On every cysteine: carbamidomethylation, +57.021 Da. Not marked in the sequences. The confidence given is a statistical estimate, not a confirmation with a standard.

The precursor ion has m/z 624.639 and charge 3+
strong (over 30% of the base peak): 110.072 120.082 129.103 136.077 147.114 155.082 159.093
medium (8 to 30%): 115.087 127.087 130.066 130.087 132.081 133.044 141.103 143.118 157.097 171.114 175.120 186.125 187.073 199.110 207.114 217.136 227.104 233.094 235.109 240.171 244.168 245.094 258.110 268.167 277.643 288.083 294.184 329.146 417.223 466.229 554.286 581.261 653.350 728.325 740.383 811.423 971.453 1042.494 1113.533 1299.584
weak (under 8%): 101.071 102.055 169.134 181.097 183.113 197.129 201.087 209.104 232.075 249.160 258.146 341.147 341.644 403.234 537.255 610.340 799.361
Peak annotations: 175.120 -> y1 +R, 417.223 -> y4 +GAN, 554.286 -> y5 +H, 277.643 -> y5^2, 653.350 -> y6 +V, 740.383 -> y7 +S, 811.423 -> y8 +A, 971.453 -> y9 +C, 1042.494 -> y10 +A, 1113.533 -> y11 +A, 1299.584 -> y13 +GE, 155.082 -> b2 +PG, 268.167 -> b3 +L, 537.255 -> y5-NH3, 127.087 -> a2, 240.171 -> a3, 143.118 -> internal-GL-CO, 171.114 -> internal-GL, 187.073 -> internal-GE, 201.087 -> internal-EA, 207.114 -> internal-YA-CO, 232.075 -> internal-AC, 235.109 -> internal-YA, 258.110 -> internal-AGE, 258.146 -> internal-ASV, 329.146 -> internal-AAGE, 102.055 -> E immonium, 110.072 -> H immonium, 133.044 -> C(cam) immonium, 136.077 -> Y immonium
Sequence: PGLYAAGEAACASVHGANR (high)
Modifications: only the fixed ones
Backbone bonds with an ion: 12 of 18
Protein's organism: Clonorchis sinensis
Measured neutral mass: 1870.895 Da
Order not shown by the fragments: P1-G2, Y4-A6, G7-E8, G16-N18

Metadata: Species in the dataset: Rattus norvegicus and Clonorchis sinensis. Conditions of this sample: time: adult stage. The proteins were cleaved with trypsin. These spectra were measured on LTQ Orbitrap Elite.